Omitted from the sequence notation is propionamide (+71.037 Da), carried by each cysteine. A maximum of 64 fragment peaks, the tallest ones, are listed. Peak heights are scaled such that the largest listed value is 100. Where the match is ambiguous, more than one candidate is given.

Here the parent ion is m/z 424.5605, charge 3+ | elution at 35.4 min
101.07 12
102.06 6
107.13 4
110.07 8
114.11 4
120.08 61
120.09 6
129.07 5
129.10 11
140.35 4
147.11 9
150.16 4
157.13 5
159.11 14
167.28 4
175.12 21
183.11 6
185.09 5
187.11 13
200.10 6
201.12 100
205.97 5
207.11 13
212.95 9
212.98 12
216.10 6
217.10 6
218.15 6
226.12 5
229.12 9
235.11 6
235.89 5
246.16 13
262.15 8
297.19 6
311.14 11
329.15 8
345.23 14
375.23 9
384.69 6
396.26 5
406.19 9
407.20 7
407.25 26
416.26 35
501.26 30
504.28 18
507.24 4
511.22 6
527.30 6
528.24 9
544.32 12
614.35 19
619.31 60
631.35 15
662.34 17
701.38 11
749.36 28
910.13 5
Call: QAGAEALSQAVAR (99%)
Chemical formula: C52H90N18O19
Error: -2.6 ppm
Explained intensity: 21%
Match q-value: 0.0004
Protein match: Stalled ribosome sensor GCN1 (GCN1, A0A3Q1N191)
Observed mass: 1270.660 Da
Order not shown by the fragments: Q1-A2, G3-A6
Ions assigned:
175.12 → y1
246.16 → y2
345.23 → y3
416.26 → y4
544.32 → y5
631.35 → y6
200.10 → b2
528.24 → b6
527.30 → y5-17
311.14 → b4-17
101.07 → a1
329.15 → internal AGAE
102.06 → immonium E

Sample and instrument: The biological material was derived from Bos taurus. Experimental condition: strain: German Holstein; material: kidney cortex and medulla; medium: total mixed ration, 15% crude protein. Protein digestion was performed with trypsin. Measurements were performed with Q Exactive HF as the instrument.